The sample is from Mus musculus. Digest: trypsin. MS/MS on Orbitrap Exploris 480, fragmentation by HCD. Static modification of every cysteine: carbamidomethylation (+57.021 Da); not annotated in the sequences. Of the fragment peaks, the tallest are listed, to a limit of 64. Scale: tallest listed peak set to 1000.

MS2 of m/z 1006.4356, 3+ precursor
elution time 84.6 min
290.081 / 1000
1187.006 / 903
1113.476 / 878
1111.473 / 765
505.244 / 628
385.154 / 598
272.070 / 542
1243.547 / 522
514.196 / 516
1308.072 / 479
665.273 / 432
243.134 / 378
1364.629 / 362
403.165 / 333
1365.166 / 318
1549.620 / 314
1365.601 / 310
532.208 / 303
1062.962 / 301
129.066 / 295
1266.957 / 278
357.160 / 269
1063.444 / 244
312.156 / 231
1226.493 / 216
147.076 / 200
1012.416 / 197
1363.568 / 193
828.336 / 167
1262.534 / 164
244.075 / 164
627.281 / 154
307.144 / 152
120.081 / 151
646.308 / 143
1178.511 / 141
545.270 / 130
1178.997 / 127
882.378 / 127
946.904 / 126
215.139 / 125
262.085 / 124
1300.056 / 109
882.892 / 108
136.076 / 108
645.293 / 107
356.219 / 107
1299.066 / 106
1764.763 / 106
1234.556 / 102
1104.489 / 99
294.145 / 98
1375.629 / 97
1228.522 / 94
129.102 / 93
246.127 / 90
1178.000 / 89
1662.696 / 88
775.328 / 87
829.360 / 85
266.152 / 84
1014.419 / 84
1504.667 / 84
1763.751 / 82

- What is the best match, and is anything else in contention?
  {"ECIELFTTMETLGEHDPWYCPTCK": "confident, 99%"}

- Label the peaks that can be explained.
  290.081	b2+
1187.006	y19++
1113.476	y18++
1111.473	y8+
505.244	y4+
385.154	b3-H2O+
272.070	b2-H2O+
1243.547	y20++
514.196	b4-H2O+
1308.072	y21++
665.273	y5+
243.134	internal-IE
1364.629	y22++
403.165	b3+
1549.620	y12+
532.208	b4+
1062.962	y17++
1226.493	y9+
1012.416	y16++
1363.568	y10+
828.336	y6+
627.281	b5-H2O+
307.144	y2+
120.081	imm F
1178.511	y19-H2O++ 13C
882.378	y14++
946.904	y15++
215.139	internal-TL
262.085	a2+
136.076	imm Y
645.293	b5+
356.219	internal-IEL
1299.066	y21-H2O++
1764.763	y14+ 13C
1234.556	y20-H2O++
129.102	y1-H2O+
1178.000	y19-H2O++
1662.696	y13+
1014.419	y7+
1763.751	y14+

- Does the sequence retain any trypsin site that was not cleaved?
  No.

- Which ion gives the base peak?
  m/z 290.081 is assigned as b2+, that is, the first 2 residues (EC), charge 1+.

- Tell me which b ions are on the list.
  b2, b3, b4 and b5.

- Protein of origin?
  Ubiquitin carboxyl-terminal hydrolase 4 (Usp4, P35123), residues 779 to 802.